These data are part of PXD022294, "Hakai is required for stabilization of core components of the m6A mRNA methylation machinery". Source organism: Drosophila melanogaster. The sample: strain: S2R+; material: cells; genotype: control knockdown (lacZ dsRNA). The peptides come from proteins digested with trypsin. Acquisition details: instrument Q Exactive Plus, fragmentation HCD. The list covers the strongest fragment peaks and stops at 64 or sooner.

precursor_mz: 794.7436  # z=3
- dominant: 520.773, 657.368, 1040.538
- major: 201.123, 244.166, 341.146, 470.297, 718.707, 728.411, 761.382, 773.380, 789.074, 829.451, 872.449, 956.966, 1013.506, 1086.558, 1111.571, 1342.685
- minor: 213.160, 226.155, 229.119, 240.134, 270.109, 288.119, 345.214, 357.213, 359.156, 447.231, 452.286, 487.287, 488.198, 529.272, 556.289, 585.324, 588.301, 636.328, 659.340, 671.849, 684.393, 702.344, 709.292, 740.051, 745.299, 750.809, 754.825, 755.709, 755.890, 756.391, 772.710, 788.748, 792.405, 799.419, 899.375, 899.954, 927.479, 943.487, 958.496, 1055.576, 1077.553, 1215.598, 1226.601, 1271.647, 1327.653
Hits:
- VEKIDVDQKTDAPAVNGDAATPK (prob. 0.99)
Formula: C101H168N28O38
Calculated mass: 2381.2074 Da
Error: +0.6 ppm
Share of listed intensity explained: 66%
Cleavages seen: 18 of 22
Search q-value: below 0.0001
Ion assignments: 201.12 -> a2, 226.16 -> y2-H2O, 229.12 -> b2, 240.13 -> internal-APA, 244.17 -> y2, 270.11 -> internal-TDA-H2O, 288.12 -> internal-TDA, 345.21 -> y3, 357.21 -> b3, 359.16 -> internal-DAAT, 452.29 -> b4-H2O, 470.30 -> b4, 487.29 -> y5, 520.77 -> y11²⁺, 556.29 -> y12²⁺, 585.32 -> b5, 636.33 -> b11²⁺, 659.34 -> y7, 671.85 -> b12²⁺, 684.39 -> b6, 718.71 -> y21³⁺, 755.89 -> b14²⁺, 756.39 -> b14²⁺ M+1, 773.38 -> y8, 789.07 -> parent-NH3³⁺, 792.41 -> y16²⁺, 799.42 -> b7, 872.45 -> y9, 927.48 -> b8, 943.49 -> y10, 956.97 -> y19²⁺, 1013.51 -> y20²⁺, 1040.54 -> y11, 1055.58 -> b9, 1077.55 -> y21²⁺, 1111.57 -> y12, 1226.60 -> y13, 1271.65 -> b11, 1327.65 -> y14, 1342.69 -> b12